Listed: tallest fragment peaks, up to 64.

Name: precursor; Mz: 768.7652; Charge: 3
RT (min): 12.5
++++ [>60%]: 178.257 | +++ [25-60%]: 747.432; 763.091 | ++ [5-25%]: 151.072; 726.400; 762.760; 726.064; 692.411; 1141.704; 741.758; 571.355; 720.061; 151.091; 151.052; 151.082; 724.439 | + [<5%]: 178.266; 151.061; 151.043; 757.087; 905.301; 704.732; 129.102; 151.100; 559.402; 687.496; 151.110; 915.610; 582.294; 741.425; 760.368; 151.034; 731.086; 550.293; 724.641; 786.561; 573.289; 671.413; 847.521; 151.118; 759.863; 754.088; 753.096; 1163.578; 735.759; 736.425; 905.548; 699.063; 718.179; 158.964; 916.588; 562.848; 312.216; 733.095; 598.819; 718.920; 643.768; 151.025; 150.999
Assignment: NDM(ox)KVRKSSTPEEVKKRKK (probable, 90%)
PTMs: oxidation on M3; Mass error: -0.3 ppm; Bonds covered: 7 of 18; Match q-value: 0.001; From protein: Cofilin-1 (CFL1, P23528); Location: 16-34; Order not fixed by the main ion series: N1-D2, M3-R6, K7-T10, P11-E12, K16-K19
What each peak is:
- 129.10: y(1)-H2O
- 559.40: y(4)
- 562.85: y(9)-NH3^2
- 571.36: y(9)^2
- 573.29: b(10)-H2O^2
- 582.29: b(10)^2
- 687.50: y(5)
- 692.41: y(17)^3
- 747.43: parent-CH4SO^3
- 759.86: b(13)^2
- 760.37: b(6)
- 762.76: parent-H2O^3
- 763.09: parent-NH3^3
- 786.56: y(6)
- 915.61: y(7)
- 1141.70: y(9)
- 1163.58: b(10)

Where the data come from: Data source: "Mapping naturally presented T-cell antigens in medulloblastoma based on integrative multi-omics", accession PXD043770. Derived from Homo sapiens. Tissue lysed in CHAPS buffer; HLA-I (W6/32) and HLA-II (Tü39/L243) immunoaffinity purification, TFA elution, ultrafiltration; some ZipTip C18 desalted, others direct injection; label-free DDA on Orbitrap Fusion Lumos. Sample conditions: material: brain tumor tissue; clinical group: medulloblastoma; extract: HLA class II immunoprecipitation (Tü39 and L243). The peptides were measured without protease digestion. MS instrument: Orbitrap Fusion Lumos | fragmentation: HCD.